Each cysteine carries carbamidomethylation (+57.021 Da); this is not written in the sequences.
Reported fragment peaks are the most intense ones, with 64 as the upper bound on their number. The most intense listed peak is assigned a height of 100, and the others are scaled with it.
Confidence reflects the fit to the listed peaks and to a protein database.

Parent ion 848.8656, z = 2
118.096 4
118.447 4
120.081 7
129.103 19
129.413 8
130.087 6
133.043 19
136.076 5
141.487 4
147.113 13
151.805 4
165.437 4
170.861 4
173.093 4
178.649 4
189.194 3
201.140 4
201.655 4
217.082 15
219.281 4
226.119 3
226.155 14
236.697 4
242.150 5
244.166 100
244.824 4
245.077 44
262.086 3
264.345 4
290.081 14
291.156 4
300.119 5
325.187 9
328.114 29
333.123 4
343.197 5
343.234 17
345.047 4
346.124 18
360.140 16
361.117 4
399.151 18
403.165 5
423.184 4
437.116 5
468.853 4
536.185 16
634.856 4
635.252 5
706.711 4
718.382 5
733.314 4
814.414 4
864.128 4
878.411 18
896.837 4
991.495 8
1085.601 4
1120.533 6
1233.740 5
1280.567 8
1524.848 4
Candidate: DETACEICEM[+15.9949]VVPK, near certain
Mods: oxidation on M10 | Molecular formula: C68H113N17O27S3 | Calculated mass: 1695.7154 Da | Precursor mass error: +0.7 ppm | Share of listed intensity explained: 71%
Peak labels:
118.096 4 unknown
118.447 4 unknown
120.081 7 unknown
129.103 19 y1-H2O
129.413 8 unknown
130.087 6 y1-NH3
133.043 19 immonium C(cam)
136.076 5 unknown
141.487 4 unknown
147.113 13 y1
151.805 4 unknown
165.437 4 unknown
170.861 4 unknown
173.093 4 internal-TA
178.649 4 unknown
189.194 3 unknown
201.140 4 unknown
201.655 4 unknown
217.082 15 a2
219.281 4 unknown
226.119 3 unknown
226.155 14 y2-H2O
236.697 4 unknown
242.150 5 unknown
244.166 100 y2
244.824 4 unknown
245.077 44 b2
262.086 3 internal-CE-CO
264.345 4 unknown
290.081 14 internal-CE
291.156 4 unknown
300.119 5 unknown
325.187 9 unknown
328.114 29 b3-H2O
333.123 4 internal-TAC
343.197 5 unknown
343.234 17 y3
345.047 4 unknown
346.124 18 b3
360.140 16 unknown
361.117 4 internal-ACE
399.151 18 b4-H2O
403.165 5 internal-CEI
423.184 4 unknown
437.116 5 internal-CEM[+15.9949]
468.853 4 unknown
536.185 16 internal-CEM[+15.9949]V
634.856 4 unknown
635.252 5 unknown
706.711 4 unknown
718.382 5 y6
733.314 4 unknown
814.414 4 y7-CH4SO
864.128 4 unknown
878.411 18 y7
896.837 4 unknown
991.495 8 y8
1085.601 4 unknown
1120.533 6 y9
1233.740 5 unknown
1280.567 8 y10
1524.848 4 unknown

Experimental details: Proteins were cut into peptides with trypsin. For these measurements the instrument was Q Exactive.